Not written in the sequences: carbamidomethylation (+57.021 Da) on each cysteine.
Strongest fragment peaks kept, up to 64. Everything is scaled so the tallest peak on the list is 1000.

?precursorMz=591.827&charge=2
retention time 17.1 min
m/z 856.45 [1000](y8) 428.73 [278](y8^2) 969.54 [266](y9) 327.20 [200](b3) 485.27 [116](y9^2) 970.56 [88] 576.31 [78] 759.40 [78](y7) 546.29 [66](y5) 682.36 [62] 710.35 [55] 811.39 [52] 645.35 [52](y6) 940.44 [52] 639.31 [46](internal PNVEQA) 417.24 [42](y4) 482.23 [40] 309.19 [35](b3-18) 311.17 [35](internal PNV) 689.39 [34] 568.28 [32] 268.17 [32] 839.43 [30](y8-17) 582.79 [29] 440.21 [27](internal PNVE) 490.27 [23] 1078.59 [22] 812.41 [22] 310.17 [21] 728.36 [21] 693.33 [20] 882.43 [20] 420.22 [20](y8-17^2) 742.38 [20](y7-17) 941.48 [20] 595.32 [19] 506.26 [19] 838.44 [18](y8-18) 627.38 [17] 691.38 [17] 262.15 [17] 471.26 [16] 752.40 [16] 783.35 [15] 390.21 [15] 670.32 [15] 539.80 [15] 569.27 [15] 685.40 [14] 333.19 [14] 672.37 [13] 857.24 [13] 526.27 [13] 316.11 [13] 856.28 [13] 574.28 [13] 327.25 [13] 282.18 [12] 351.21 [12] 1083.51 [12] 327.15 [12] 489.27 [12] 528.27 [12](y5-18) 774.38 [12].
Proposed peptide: NVLPNVEQAAK (prob. 99%)
Modifications: none | Monoisotopic mass: 1181.6404 Da | Bond coverage: 6 of 10 | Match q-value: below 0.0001 | Stretches of unproven order: N1-V2, Q8-K11
Probable second peptide in the scan: GALEESIGYSR, 2+, precursor 591.29. Ions: y2 = 262.15; y4 = 482.23; y5 = 595.32; y6 = 682.36; y7 = 811.39; y8 = 940.44

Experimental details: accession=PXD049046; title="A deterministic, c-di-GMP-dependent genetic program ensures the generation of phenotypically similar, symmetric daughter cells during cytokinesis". Species of origin: Myxococcus xanthus. Recorded for this sample: material: cells; treatment: biotin 100 µM and cephalexin 35 µg/ml; time: 4 h; medium: 1% CTT liquid medium; extract: streptavidin enrichment of biotinylated proteins, on-bead tryptic digest. The protease used was trypsin. Acquired on Orbitrap Exploris 480 with HCD.